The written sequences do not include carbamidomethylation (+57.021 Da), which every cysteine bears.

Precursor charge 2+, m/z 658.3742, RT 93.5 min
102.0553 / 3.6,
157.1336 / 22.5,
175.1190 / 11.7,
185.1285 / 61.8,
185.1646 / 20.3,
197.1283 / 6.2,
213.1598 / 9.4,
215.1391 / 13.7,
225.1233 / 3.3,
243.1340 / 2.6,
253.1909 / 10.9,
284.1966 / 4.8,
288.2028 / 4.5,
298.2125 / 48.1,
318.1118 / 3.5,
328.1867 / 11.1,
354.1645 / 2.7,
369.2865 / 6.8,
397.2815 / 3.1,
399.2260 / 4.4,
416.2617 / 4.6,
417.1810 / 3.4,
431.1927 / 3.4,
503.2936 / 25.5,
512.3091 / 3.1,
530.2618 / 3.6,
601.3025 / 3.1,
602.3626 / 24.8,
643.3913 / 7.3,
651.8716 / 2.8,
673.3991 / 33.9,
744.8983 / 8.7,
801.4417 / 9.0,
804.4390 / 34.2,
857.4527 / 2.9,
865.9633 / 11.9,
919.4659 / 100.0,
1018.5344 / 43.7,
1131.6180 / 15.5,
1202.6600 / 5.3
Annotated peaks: y1 = 175.1190, y2 = 288.2028, y3 = 416.2617, y4 = 503.2936, y5 = 602.3626, y6 = 673.3991, y7 = 804.4390, y8 = 919.4659, y9 = 1018.5344, y10 = 1131.6180, y11 = 1202.6600, b2 = 185.1285, b3 = 298.2125, b4 = 397.2815, b5 = 512.3091, a2 = 157.1336, a4 = 369.2865, internal LV-CO = 185.1646, internal LV = 213.1598, internal ALV = 284.1966, internal DMA = 318.1118, internal LVD = 328.1867, internal ALVD = 399.2260, internal VDMA = 417.1810
Assignment: LALVDMAVSQLR
Confidence: secure
Mods: none; Mass error: +0.7 ppm; Order not fixed by the main ion series: none

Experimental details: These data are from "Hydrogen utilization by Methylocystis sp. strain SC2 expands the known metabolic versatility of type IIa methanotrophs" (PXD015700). Sample source (organism): Methylocystis hydrogenophila. Sample details: strain: SC2; material: cells. Enzymatic digestion was performed using trypsin. Measured on Q Exactive.